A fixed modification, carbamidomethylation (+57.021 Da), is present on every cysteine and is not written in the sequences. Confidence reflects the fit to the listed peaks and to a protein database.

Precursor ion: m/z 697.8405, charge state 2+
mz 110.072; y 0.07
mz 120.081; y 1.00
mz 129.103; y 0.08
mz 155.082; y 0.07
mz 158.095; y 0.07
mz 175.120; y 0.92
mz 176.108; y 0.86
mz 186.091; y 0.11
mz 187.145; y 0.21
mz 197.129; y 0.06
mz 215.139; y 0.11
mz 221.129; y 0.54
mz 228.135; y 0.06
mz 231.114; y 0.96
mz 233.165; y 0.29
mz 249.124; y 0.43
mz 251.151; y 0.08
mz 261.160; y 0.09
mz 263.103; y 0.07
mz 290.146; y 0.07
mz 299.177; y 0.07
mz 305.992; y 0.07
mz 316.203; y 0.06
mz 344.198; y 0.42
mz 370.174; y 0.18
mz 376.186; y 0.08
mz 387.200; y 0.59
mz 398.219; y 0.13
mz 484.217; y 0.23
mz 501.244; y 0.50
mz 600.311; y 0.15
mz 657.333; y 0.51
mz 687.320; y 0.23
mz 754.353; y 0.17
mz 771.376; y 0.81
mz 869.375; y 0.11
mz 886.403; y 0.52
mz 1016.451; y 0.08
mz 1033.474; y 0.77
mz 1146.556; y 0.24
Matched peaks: 175.120 y1 +R | 290.146 y2 +D | 387.200 y3 +P | 501.244 y4 +N | 600.311 y5 +V | 657.333 y6 +G | 771.376 y7 +N | 886.403 y8 +D | 1033.474 y9 +F | 1146.556 y10 +I | 249.124 b2 +FT | 158.095 y1-NH3 | 370.174 y3-NH3 | 484.217 y4-NH3 | 754.353 y7-NH3 | 869.375 y8-NH3 | 1016.451 y9-NH3 | 231.114 b2-H2O | 344.198 b3-H2O | 221.129 a2 | 187.145 int TI-CO | 197.129 int TI-H2O | 215.139 int TI | 233.165 int IF-CO | 261.160 int IF | 263.103 int FD | 376.186 int IFD | 120.081 Imm-F
Peptide: FTIFDNGVNPDR
Match probability: 0.99
Close rivals: -
Formula: C62H91N17O20 | Monoisotopic mass: 1393.6626 Da | Precursor mass error: +2.7 ppm | Bonds covered: 10 of 11 | Protein: Tubby-related protein 2 (TULP2, O00295) | Organism: Homo sapiens

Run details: Taxonomy: Homo sapiens. The digest was prepared with trypsin. MS2 fragmentation method: HCD.